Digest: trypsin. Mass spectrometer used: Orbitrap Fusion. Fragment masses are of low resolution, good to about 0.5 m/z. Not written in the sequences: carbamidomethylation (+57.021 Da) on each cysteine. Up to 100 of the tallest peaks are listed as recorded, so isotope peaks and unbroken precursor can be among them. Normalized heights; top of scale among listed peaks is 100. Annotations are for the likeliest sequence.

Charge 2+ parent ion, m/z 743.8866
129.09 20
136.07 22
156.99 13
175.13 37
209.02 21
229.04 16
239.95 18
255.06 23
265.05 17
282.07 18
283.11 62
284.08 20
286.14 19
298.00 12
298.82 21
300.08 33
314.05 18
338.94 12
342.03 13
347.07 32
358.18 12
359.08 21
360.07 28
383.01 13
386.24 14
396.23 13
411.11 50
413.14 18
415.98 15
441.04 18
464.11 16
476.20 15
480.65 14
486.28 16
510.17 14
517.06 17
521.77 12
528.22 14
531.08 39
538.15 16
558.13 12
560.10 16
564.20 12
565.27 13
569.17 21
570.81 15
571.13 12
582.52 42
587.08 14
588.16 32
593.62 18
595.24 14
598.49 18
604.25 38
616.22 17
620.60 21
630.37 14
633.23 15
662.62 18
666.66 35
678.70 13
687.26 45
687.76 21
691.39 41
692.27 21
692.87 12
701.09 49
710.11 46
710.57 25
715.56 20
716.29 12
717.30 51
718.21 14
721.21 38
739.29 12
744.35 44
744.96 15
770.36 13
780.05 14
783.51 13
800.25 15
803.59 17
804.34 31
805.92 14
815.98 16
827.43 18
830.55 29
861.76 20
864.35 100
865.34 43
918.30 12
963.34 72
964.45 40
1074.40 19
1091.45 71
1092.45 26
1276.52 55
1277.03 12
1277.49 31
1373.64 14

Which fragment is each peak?
y1 175.13; y3 347.07; y4 476.20; y5 604.25; y6 717.30; y6++ 359.08; y7 864.35; y8 963.34; y9 1091.45; y11 1276.52; y12 1373.64; y12++ 687.26; b4 396.23; b7 770.36; y1-H2O 156.99; y6 iso1 718.21; y7 iso1 865.34; y8 iso1 964.45; y9 iso1 1092.45

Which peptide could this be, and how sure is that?
* IPGQQVFLQEGDR (secure)